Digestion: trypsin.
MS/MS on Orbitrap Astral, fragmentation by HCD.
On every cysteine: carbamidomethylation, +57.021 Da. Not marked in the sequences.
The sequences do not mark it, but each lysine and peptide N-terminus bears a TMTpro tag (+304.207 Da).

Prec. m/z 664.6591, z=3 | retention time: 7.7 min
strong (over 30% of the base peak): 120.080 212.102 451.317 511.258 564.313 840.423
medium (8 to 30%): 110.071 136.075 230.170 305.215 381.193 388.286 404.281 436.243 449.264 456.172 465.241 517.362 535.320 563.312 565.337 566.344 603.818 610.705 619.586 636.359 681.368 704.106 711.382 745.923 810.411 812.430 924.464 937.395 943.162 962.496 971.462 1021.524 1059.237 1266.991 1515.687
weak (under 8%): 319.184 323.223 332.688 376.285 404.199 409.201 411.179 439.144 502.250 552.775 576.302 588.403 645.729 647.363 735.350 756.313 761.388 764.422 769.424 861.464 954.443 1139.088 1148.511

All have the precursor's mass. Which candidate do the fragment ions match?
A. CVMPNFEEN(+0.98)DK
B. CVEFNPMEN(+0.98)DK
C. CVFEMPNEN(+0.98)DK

Which one? C, CVFEMPNEN(+0.98)DK. Matched b and y ions stand at 6 for A, 7 for B and 12 for C.

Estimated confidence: very strong, 99%
Interpreted peaks:
mz,ion
120.080,imm F
212.102,PN internal
305.215,whole tag
451.317,y1
456.172,PNEN(+0.98) internal
465.241,b1
502.250,y6-H2O²⁺
511.258,y6²⁺
564.313,b2
566.344,y2
681.368,y3
711.382,b3
810.411,y4
812.430,a4
840.423,b4
924.464,y5
971.462,b5
1021.524,y6